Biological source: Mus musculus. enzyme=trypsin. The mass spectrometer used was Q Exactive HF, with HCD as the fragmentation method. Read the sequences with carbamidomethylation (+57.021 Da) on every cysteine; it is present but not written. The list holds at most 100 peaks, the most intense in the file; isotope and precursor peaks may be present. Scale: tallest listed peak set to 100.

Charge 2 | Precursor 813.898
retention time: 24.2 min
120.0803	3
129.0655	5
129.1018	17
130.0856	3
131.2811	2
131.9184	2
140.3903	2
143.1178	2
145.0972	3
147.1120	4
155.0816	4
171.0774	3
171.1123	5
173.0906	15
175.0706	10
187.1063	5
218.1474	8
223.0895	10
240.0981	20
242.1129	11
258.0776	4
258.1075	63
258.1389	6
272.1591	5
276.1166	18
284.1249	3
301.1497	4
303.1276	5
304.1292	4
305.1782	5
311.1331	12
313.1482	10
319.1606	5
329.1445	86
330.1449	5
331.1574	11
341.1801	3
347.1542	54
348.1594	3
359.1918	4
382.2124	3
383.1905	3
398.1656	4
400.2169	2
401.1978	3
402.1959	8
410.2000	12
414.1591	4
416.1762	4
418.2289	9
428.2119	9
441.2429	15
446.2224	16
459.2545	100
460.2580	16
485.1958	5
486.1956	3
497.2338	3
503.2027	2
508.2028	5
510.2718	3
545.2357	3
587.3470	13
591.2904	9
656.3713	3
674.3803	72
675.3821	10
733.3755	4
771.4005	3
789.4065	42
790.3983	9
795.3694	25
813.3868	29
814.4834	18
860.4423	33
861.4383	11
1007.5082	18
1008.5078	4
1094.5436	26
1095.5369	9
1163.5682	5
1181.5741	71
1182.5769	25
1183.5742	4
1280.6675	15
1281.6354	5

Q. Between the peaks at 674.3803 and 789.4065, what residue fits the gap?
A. Measured gap 115.0262 versus residue mass 115.0269: a match to asparagine (N) with deamidation.

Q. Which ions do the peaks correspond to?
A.
y5	459.2545
b4-H2O	329.1445
y7	674.3803
y12	1181.5741
b3-H2O	258.1075
b4	347.1542
y8	789.4065
y9	860.4423
y11	1094.5436
y12 13C	1182.5769
y10	1007.5082
b3	276.1166
y1-H2O	129.1018
y5 13C	460.2580
b5	446.2224
int. TA	173.0906
y5-H2O	441.2429
y6	587.3470
y9 13C	861.4383
int. PGS	242.1129
int. N(+0.98)SK	331.1574
int. PGSA	313.1482
y7 13C	675.3821
b2	175.0706
b5-H2O	428.2119
a5	418.2289
y12²⁺	591.2904
int. AN(+0.98)SK	402.1959
y2	218.1474
b4-H2O 13C	330.1449
int. AV	171.1123
int. TAV	272.1591
y3	305.1782
int. VS	187.1063
y12-H2O	1163.5682
a4	319.1606
y1	147.1120
y12 13C2	1183.5742
y10 13C	1008.5078
int. STAV	359.1918
int. PG	155.0816
imm. F	120.0803
y7-H2O	656.3713
b4 13C	348.1594
y8-H2O	771.4005
int. TA-CO	145.0972
y1-NH3	130.0856
int. AV-CO	143.1178

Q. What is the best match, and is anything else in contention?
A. SSTAVSSFAN(+0.98)SKPGSAK (very high)

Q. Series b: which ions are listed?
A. b2, b3, b4 and b5.

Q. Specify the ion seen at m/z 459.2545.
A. That peak, m/z 459.2545, is y5: the last 5 residues (PGSAK), charge 1+.

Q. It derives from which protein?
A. Cullin-4B (Cul4b, A2A432), residues 236 to 252.

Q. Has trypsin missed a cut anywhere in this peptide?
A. Count: 0.